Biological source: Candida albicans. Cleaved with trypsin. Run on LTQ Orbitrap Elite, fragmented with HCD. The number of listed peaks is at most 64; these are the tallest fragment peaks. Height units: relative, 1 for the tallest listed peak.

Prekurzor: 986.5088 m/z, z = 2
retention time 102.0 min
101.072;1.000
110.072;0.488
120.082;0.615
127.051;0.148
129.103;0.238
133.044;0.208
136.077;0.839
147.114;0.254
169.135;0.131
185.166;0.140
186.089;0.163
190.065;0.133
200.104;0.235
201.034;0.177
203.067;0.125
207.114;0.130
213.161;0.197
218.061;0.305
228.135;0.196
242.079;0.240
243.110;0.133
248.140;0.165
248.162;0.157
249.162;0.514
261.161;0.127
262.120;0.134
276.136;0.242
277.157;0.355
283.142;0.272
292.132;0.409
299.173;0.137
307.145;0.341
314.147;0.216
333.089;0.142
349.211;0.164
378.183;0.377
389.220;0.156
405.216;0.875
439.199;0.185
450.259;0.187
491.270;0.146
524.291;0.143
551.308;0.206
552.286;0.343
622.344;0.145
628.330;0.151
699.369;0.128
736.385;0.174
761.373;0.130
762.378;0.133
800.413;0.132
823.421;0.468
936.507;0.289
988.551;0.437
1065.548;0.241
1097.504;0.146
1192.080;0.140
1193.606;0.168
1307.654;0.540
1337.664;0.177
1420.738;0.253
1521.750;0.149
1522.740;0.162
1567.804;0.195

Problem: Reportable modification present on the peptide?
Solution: No, nothing to report.

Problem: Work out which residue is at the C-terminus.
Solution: Lysine [K].

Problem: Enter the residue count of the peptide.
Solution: 17 residues.

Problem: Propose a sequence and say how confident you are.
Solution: IYQFINQEISNATTTTK
Match probability: 99%

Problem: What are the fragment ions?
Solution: {"147.114": "y1", "248.162": "y2", "349.211": "y3", "450.259": "y4", "551.308": "y5", "622.344": "y6", "736.385": "y7", "823.421": "y8", "936.507": "y9", "1065.548": "y10", "1193.606": "y11", "1307.654": "y12", "1420.738": "y13", "1567.804": "y14", "277.157": "b2", "405.216": "b3", "552.286": "b4", "129.103": "y1-H2O", "249.162": "a2", "524.291": "a4", "186.089": "internal NA", "228.135": "internal IN", "243.110": "internal NQ", "248.140": "internal QF-CO", "261.161": "internal FI", "276.136": "internal QF", "292.132": "internal YQ", "389.220": "internal QFI", "439.199": "internal YQF", "101.072": "imm Q", "120.082": "imm F", "136.077": "imm Y"}
Probably mixed in: GC[+57.0215]DSFNAQVIVLNHPGQISAGYSPVLDC[+57.0215]HTAHIAC[+57.0215]K [z=4] - b2 218.061, y2 307.145, b3 333.089, y3 378.183, y4 491.270, y5 628.330, y6 699.369, y7 800.413, y9 1097.504, y13 1521.750